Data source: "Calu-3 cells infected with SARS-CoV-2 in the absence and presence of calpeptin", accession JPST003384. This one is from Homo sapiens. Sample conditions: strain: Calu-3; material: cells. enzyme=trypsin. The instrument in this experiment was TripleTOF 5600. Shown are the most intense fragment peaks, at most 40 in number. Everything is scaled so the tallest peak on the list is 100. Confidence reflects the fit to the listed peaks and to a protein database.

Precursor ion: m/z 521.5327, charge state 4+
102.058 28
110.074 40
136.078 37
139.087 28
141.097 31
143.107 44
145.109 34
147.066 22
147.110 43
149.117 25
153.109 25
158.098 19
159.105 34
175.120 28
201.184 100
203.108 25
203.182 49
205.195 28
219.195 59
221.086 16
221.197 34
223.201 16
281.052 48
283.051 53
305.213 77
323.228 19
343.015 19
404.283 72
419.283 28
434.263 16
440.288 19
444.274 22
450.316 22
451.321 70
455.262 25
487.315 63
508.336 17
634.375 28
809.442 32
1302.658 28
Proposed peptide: (itraq8)-VTEFGGELHEDGGK(itraq8), 0.90
Formula: C77[13C]14H143N23[15N]2O30
Theoretical neutral mass: 2082.0843 Da
Precursor error: +8.3 ppm
Explained intensity: 30%
Species: Homo sapiens
Neutral mass: 2082.102 Da
Residues the ladder does not order: T2-E3, G5-H9, E10-G12
Fragment matches: tag ion at 305.21; b1 at 404.28; y1 at 451.32; b2-H2O at 487.32; immonium H at 110.07; y5 at 809.44; b3 at 634.38; y10 at 1302.66; y2 at 508.34